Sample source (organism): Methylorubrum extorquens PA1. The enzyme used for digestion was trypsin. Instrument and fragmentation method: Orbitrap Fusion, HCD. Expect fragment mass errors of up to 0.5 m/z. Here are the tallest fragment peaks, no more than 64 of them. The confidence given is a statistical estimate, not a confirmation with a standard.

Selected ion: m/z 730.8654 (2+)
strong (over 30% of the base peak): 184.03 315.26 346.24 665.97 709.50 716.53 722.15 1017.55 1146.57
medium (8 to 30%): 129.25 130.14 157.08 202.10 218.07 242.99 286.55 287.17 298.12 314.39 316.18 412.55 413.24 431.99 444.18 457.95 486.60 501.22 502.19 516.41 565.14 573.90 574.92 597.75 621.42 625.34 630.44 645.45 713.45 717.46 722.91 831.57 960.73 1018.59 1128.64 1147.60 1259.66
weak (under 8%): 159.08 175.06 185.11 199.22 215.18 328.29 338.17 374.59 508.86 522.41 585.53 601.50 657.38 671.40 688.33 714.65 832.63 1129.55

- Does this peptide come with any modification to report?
  Yes. What should be reported: carbamylation on the N-terminus.

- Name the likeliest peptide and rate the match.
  {"[Carbamyl]-SALEGEDAEGIKAK": "good"}

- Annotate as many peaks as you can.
  y10 at 1017.55 | b2-H2O at 184.03 | y11 at 1146.57 | b3 at 315.26 | y7 at 716.53 | y13++ at 665.97 | p-H2O++ at 722.15 | y3 at 346.24 | y10 M+1 at 1018.59 | y8 at 831.57 | b2 at 202.10 | y11++ at 573.90 | b6 or y12++ at 630.44 | y5 at 516.41 | b4 at 444.18 | y11 M+1 at 1147.60 | y2 at 218.07 | y6 at 645.45 | a3 at 287.17 | b5 at 501.22 | y7 M+1 at 717.46 | y12 at 1259.66 | y11-H2O at 1128.64 | y8 M+1 at 832.63 | y3-H2O at 328.29

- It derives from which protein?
  Chaperone protein DnaK (dnaK, A9W6R7), residues 569 to 582.

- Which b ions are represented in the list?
  b2, b3, b4 and b5.

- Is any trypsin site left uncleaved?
  1: after K12.